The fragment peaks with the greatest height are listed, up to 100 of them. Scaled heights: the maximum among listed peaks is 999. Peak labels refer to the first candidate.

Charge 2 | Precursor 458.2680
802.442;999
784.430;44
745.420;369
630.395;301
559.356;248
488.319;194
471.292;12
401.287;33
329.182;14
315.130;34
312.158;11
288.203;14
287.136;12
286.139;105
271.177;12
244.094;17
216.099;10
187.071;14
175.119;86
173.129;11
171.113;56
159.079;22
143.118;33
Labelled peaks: 175.119 is y1 +R; 288.203 is y2 +L; 401.287 is y3 +L; 488.319 is y4 +S; 559.356 is y5 +A; 630.395 is y6 +A; 745.420 is y7 +D; 802.442 is y8 +G; 171.113 is b2 +IG; 286.139 is b3 +D; 271.177 is y2-NH3; 471.292 is y4-NH3; 784.430 is y8-H2O; 143.118 is a2; 187.071 is internal-DA; 244.094 is internal-GDA; 315.130 is internal-GDAA
Top hit: IGDAASLLR
Certainty: very high, 99%
Modified residues: none | Molecular formula: C39H70N12O13 | Calculated mass: 914.5185 Da | Error: +3.2 ppm | Bond coverage: 8 of 8 | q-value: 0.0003 | Precursor neutral mass: 914.521 Da

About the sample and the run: Sample origin: Arabidopsis thaliana. Protease for the digest: trypsin.